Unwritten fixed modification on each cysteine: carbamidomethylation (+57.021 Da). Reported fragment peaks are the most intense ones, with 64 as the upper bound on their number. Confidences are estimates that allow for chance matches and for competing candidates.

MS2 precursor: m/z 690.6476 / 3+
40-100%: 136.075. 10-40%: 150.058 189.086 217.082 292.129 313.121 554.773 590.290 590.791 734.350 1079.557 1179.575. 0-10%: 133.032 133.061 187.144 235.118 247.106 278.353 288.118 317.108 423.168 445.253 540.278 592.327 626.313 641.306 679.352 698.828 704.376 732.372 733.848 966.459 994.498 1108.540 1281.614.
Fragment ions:
150.058 → y1 +M
313.121 → y2 +Y
217.082 → b2 +SE
288.118 → b3 +A
732.372 → b7
966.459 → b9 +FS
1079.557 → b10 +I
540.278 → b10++
1281.614 → b12 +SD
641.306 → b12++
733.848 → b14++ +NA
423.168 → y3-H2O
189.086 → a2
704.376 → a7
235.118 → PH internal
292.129 → YQ internal
317.108 → SDN internal
445.253 → PPHI internal
592.327 → PPHIF internal
679.352 → PPHIFS internal
136.075 → imm. Y
734.350 → b14++ 13C
Candidate: SEAPPHIFSISDNAYQYM
Estimated confidence: very high
Also possible: none found
Modifications: none; Chemical formula: C93H132N22O30S; Explained intensity: 75%; Bond coverage: 9 of 17; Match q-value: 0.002; Specificity: one end was not made by the enzyme; Stretches of unproven order: S1-E2, P4-I7, F8-S9, S11-D12, N13-A14, Y15-Q16

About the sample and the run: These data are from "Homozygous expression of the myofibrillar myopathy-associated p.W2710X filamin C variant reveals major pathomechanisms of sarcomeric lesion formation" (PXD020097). Material from Mus musculus was analysed. Sample details: material: soleus muscle fiber sarcoplasm, laser-microdissected; extract: tryptic digest. Digestion was done with trypsin. Instrument for these spectra: Q Exactive.